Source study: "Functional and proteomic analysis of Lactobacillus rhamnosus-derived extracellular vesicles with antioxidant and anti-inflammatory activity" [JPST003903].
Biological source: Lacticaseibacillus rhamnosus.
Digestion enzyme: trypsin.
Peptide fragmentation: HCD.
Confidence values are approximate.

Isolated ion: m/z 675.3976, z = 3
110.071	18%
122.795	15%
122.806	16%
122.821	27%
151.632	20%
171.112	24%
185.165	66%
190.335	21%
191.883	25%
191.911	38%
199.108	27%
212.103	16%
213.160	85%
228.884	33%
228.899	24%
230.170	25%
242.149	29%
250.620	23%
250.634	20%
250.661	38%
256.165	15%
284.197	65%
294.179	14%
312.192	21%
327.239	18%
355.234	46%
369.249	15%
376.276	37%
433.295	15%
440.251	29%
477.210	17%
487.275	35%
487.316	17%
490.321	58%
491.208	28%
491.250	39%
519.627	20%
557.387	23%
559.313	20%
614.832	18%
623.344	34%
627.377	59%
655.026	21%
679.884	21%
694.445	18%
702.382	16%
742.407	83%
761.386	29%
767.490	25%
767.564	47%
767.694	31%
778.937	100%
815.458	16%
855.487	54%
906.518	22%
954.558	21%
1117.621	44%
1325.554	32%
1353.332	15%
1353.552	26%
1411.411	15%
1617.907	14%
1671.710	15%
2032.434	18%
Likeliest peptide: IVAALPTIQYVIDHGGK(+229.16)
Certainty: 0.99
Mods: a TMT 6/10/11-plex tag on K17
Protein match: Phosphoglycerate kinase (pgk, A0A0E3D3P6)
Organism: Lacticaseibacillus rhamnosus
Stretches of unproven order: I1-V2, P6-T7
Fragment assignments: 110.07 -> H immonium, 171.11 -> VA internal, 185.17 -> a2, 199.11 -> PT internal, 213.16 -> b2, 230.17 -> cleaved tag, 242.15 -> IQ internal, 256.17 -> AAL internal, 284.20 -> b3, 294.18 -> LPT-H2O internal, 312.19 -> LPT internal, 327.24 -> a4, 355.23 -> b4, 376.28 -> y1, 433.30 -> y2, 440.25 -> PTIQ internal, 490.32 -> y3, 491.25 -> YVID internal, 559.31 -> y8^2+, 614.83 -> y9-NH3^2+, 623.34 -> y9^2+, 627.38 -> y4, 679.88 -> y10^2+, 702.38 -> PTIQYV internal, 742.41 -> y5, 778.94 -> y12^2+, 855.49 -> y6, 906.52 -> y15^2+, 954.56 -> y7, 1117.62 -> y8